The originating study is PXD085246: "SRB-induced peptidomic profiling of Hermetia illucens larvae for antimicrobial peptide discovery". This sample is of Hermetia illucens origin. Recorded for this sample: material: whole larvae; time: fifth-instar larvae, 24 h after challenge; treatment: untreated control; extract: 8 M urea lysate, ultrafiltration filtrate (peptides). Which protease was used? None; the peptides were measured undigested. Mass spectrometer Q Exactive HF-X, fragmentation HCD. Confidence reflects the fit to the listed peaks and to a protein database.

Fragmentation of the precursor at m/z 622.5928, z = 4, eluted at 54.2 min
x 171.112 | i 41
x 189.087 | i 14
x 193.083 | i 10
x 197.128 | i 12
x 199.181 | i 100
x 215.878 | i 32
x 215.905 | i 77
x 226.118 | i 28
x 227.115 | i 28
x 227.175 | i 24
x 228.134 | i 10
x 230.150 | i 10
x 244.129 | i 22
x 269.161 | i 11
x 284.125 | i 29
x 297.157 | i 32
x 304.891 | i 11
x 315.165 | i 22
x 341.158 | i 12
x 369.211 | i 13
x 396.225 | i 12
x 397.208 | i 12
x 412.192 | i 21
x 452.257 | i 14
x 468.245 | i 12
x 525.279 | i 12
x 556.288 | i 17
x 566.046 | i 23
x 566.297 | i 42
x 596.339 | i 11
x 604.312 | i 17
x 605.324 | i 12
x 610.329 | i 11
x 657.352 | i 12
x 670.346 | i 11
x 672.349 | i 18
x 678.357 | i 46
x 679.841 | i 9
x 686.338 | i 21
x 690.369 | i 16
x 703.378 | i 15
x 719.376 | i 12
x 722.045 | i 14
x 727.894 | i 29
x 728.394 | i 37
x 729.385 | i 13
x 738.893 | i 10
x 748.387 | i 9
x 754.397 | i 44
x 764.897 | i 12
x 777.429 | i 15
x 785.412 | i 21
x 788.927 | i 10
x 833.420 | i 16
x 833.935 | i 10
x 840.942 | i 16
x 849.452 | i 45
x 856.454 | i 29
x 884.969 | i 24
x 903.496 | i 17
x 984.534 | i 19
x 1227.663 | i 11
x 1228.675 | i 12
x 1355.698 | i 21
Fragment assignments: 193.083 y2 | 686.338 y6 | 785.412 y7 | 856.454 y8 | 984.534 y9 | 679.841 y13²⁺ | 729.385 y14²⁺ | 764.897 y15²⁺ | 833.420 y16²⁺ | 722.045 y21³⁺ | 754.397 y22³⁺ | 566.046 y22⁴⁺ | 227.175 b2 | 199.181 a2 | 284.125 int(PGE) | 397.208 int(LPGE) | 468.245 int(PGELA) | 596.339 int(PGELAK) | 566.297 y22⁴⁺ 13C
Proposed sequence: LLPGELAKHAVSEGTKAVTKYTSS
ID confidence: 90%
Mods: none; Molecular formula: C110H183N29O36; Share of listed intensity explained: 34%; Bonds covered: 11 of 23; Observed mass: 2486.342 Da
Another precursor seems to contribute: VAGSVVGAGADKALFIANHA, charge 3, m/z 623.34; its peaks: 171.112 b2 | 227.115 y2 | 228.134 b3 | 315.165 b4 | 341.158 y3 | 412.192 y4 | 525.279 y5 | 672.349 y6